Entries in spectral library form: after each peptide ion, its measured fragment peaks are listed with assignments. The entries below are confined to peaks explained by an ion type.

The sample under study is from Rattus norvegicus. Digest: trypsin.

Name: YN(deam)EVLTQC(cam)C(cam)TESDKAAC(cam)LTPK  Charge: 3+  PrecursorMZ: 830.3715
101.071 11 imm. Q
102.055 5 imm. E
129.102 19 y(1)-H2O
130.086 7 y(1)-NH3
133.043 13 imm. C(cam)
136.076 100 imm. Y
147.113 17 y(1)
185.165 4 int VL-CO
201.123 9 int EV-CO
213.159 4 int VL
215.139 4 int LT
226.155 13 y(2)-H2O
229.118 7 int EV
230.113 10 int TQ
244.165 66 y(2)
245.077 18 int N(deam)E
251.102 25 a(2)
261.087 7 b(2)-H2O
279.097 55 b(2)
289.096 5 int QC(cam)
321.068 4 int C(cam)C(cam)
326.134 3 int N(deam)EV-H2O
344.145 10 int N(deam)EV
345.213 11 y(3)
380.146 5 a(3)
390.126 6 b(3)-H2O
408.139 34 b(3)
479.212 3 a(4)
507.207 4 b(4)
618.326 5 y(5)
689.365 6 y(6)
820.853 7 y(14)²⁺
876.379 6 y(15)-NH3²⁺
888.499 5 y(8)
935.405 4 y(16)²⁺
935.912 6 y(16)²⁺+i
991.951 6 y(17)²⁺
1090.553 6 y(10)
1219.593 4 y(11)
1320.644 5 y(12)
1640.692 4 y(14)
Reliability: strong

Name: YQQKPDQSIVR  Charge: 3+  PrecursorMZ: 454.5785
101.072 7 imm. Q
136.076 100 imm. Y
158.093 2 y(1)-NH3
175.119 15 y(1)
213.087 3 int PD
257.161 3 y(2)-NH3
274.188 4 y(2)
275.103 3 b(2)-NH3
292.130 4 b(2)
341.146 3 int PDQ
387.272 3 y(3)
407.725 3 y(7)²⁺
471.773 2 y(8)²⁺
474.304 7 y(4)
585.337 4 y(5)-NH3
591.322 3 y(10)-NH3²⁺
602.363 11 y(5)
717.389 5 y(6)
797.421 2 y(7)-NH3
814.443 28 y(7)
942.537 2 y(8)
Reliability: very strong

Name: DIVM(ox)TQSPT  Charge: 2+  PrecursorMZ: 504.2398
101.071 6 imm. Q
102.055 2 y(1)-H2O
120.066 3 y(1)
157.097 10 int SP-CO
185.092 10 int SP
198.087 2 int QS-H2O
199.108 10 y(2)-H2O
201.124 100 a(2)
212.103 3 int TQ-H2O
216.098 5 int QS
217.118 83 y(2)
221.095 3 int M(ox)T-CO
229.118 34 b(2)
230.113 6 int TQ
231.080 5 int M(ox)T-H2O
247.111 19 int VM(ox)
249.090 7 int M(ox)T
286.140 10 y(3)-H2O
299.135 4 int TQS-H2O
304.151 5 y(3)
310.176 2 b(3)-H2O
317.146 8 int TQS
328.186 11 b(3)
330.149 4 int VM(ox)T-H2O
348.160 5 int VM(ox)T
359.140 4 int M(ox)TQ-H2O
377.148 4 int M(ox)TQ
464.181 3 int M(ox)TQS
475.222 5 b(4)
Reliability: very strong